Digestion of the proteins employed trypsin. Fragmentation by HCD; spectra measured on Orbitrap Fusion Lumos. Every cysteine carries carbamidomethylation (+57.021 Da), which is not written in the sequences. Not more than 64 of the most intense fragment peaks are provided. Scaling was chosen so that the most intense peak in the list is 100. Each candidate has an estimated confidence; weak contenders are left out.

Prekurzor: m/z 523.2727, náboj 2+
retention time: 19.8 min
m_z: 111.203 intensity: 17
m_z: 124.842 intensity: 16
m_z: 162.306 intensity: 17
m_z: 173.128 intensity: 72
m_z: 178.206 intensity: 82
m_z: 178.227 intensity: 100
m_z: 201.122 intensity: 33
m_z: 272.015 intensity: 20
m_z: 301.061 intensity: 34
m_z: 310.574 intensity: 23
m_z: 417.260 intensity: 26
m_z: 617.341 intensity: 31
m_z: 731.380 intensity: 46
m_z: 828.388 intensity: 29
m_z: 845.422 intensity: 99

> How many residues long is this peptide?
The peptide is 8 residues long.

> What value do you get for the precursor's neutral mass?
M = (m/z − 1.00728) × 2 = 1044.531 Da.

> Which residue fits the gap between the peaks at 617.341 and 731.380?
Gap of 114.039 observed, consistent with residue mass 114.043 for asparagine (N).

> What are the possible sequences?
SINNAEK[+114.0429]R, confident

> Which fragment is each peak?
- 417.260: y_2
- 617.341: y_4
- 731.380: y_5
- 845.422: y_6
- 201.122: b_2
- 828.388: y_6-NH3
- 173.128: a_2

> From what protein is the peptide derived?
Small ribosomal subunit protein uS8 (RPS15A, P62244), residues 13 to 20.

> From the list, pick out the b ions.
b2.

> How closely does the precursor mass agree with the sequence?
The mass error is -0.4 ppm, as the calculated m/z is 523.2729.

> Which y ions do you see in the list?
y2, y4, y5 and y6.